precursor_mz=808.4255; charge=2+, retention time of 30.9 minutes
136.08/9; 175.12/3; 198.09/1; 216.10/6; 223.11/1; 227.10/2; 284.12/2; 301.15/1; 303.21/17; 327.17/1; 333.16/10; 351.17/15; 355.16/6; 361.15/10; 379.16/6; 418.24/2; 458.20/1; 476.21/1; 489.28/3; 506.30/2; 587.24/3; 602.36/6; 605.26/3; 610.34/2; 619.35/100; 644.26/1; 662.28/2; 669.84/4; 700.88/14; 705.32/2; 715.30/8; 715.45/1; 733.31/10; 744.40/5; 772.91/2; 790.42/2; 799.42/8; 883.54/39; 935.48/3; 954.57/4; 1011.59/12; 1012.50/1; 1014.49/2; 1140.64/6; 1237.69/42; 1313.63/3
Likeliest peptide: AGSYPEGAPAILADKR [0.99]
PTMs: none; Elemental formula: C71H114N20O23; Monoisotopic mass: 1614.8366 Da; Precursor mass error: -0.1 ppm; Order taken from the database: P9-A10
Annotated peaks:
136.08/9 imm. Y; 175.12/3 y1+; 198.09/1 b3-H2O+; 216.10/6 b3+; 223.11/1 ?; 227.10/2 internal PE; 284.12/2 internal PEG; 301.15/1 ?; 303.21/17 y2+; 327.17/1 ?; 333.16/10 ?; 351.17/15 a4+; 355.16/6 internal PEGA; 361.15/10 b4-H2O+; 379.16/6 b4+; 418.24/2 y3+; 458.20/1 b5-H2O+; 476.21/1 b5+; 489.28/3 y4+; 506.30/2 y10++; 587.24/3 b6-H2O+; 602.36/6 y5+; 605.26/3 b6+; 610.34/2 y12-H2O++; 619.35/100 y12++; 644.26/1 b7-H2O+; 662.28/2 b7+; 669.84/4 ?; 700.88/14 y13++; 705.32/2 a8+; 715.30/8 b8-H2O+; 715.45/1 y6+; 733.31/10 b8+; 744.40/5 y14++; 772.91/2 y15++; 790.42/2 ?; 799.42/8 parent-H2O++; 883.54/39 y8+; 935.48/3 ?; 954.57/4 y9+; 1011.59/12 y10+; 1012.50/1 ?; 1014.49/2 b11+; 1140.64/6 y11+; 1237.69/42 y12+; 1313.63/3 b14+

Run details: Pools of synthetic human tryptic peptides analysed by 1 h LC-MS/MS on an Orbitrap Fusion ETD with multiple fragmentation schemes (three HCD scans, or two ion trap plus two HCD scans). Sample details: run type: standard. Fragmentation mode: HCD. Material: synthetic peptides.